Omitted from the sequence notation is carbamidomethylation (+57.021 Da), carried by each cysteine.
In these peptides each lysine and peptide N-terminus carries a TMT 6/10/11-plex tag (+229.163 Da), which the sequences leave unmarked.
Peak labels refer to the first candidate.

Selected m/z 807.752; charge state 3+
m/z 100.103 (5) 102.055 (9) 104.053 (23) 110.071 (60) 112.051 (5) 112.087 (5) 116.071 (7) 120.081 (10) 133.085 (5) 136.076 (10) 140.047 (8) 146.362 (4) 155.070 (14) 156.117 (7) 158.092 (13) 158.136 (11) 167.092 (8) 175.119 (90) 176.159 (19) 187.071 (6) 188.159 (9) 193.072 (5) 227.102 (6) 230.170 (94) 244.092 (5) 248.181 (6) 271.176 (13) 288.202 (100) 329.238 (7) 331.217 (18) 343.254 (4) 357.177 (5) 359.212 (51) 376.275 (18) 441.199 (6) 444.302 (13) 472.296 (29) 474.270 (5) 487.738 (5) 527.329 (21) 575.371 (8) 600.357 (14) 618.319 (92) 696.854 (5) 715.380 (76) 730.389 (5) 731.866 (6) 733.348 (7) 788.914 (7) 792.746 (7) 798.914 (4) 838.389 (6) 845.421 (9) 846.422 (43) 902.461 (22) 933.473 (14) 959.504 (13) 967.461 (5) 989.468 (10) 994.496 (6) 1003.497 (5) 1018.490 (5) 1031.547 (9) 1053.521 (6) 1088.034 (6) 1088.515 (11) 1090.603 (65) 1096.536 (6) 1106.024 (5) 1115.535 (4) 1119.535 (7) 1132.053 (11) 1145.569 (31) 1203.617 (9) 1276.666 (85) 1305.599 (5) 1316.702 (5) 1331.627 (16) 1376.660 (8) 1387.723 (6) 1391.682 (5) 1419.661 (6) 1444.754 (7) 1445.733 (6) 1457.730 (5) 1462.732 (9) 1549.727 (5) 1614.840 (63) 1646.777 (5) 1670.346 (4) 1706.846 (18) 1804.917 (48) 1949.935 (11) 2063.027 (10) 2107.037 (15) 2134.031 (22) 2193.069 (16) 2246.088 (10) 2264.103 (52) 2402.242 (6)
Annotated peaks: {"175.12": "y(1) +R", "288.20": "y(2) +I", "474.27": "y(4) +GE", "618.32": "y(6) +GS", "733.35": "y(7) +D", "1090.60": "y(8) +K", "1276.67": "y(10) +AD", "1391.68": "y(11) +D", "1462.73": "y(12) +A", "731.87": "y(12)²⁺", "1706.85": "y(14) +MI", "1949.94": "y(16) +QD", "2063.03": "y(17) +I", "359.21": "b(1) +E", "472.30": "b(2) +I", "600.36": "b(3) +Q", "715.38": "b(4) +D", "846.42": "b(5) +M", "959.50": "b(6) +I", "1145.57": "b(8) +AD", "1331.63": "b(10) +AD", "902.46": "b(12)²⁺ +KD", "2134.03": "b(16)", "158.09": "y(1)-NH3", "271.18": "y(2)-NH3", "845.42": "y(14)-NH3²⁺", "331.22": "a(1)", "444.30": "a(2)", "187.07": "internal AD", "244.09": "internal QD", "357.18": "internal IQD", "102.06": "imm. E", "104.05": "imm. M", "112.09": "imm. R-NH3", "230.17": "tag ion"}
Possible sequences:
1. EIQDMIADADKDGSGEIR 99%
Modified residues: only the fixed ones; Elemental formula: C95[13C]8H171N25[15N]2O37S; Theoretical neutral mass: 2420.2259 Da; Share of listed intensity explained: 60%; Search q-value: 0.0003; From protein: EF-hand domain-containing protein (NEMVEDRAFT_v1g247005, A7SRU9); Protein positions: 44-61; Organism: Nematostella vectensis

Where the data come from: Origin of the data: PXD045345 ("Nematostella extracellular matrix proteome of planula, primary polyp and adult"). Organism(s): Nematostella vectensis. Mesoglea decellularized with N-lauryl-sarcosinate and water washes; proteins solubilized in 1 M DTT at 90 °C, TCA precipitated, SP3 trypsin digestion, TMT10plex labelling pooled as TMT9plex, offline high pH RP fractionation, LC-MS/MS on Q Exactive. Sample conditions: material: decellularized mesoglea (extracellular matrix). Protein cleavage by trypsin. Spectra were acquired on Q Exactive.